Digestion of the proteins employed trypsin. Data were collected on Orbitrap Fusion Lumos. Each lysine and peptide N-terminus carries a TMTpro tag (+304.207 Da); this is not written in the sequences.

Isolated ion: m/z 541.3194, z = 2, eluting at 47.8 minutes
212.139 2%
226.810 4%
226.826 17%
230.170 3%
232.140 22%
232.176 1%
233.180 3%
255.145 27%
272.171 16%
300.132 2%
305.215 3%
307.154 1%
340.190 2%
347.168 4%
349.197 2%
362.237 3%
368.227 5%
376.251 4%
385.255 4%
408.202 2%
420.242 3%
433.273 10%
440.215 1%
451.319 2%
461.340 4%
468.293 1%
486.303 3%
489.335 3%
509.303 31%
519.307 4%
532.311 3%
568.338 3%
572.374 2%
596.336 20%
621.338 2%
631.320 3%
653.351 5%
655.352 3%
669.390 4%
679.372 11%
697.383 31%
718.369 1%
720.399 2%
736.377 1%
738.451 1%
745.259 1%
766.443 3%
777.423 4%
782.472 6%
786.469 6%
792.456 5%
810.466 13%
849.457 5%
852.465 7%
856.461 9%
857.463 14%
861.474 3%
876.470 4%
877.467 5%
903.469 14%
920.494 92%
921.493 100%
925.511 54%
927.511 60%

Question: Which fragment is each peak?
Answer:
272.171,y2
385.255,y3
486.303,y4
720.399,y6
362.237,b1
433.273,b2
596.336,b3
697.383,b4
810.466,b5
255.145,y2-NH3
368.227,y3-NH3
468.293,y4-H2O
679.372,b4-H2O
792.456,b5-H2O
568.338,a3
669.390,a4
782.472,a5
532.311,precursor-H2O 2+
305.215,tag ion

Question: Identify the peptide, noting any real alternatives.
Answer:
  GAYTLPR, probability 98%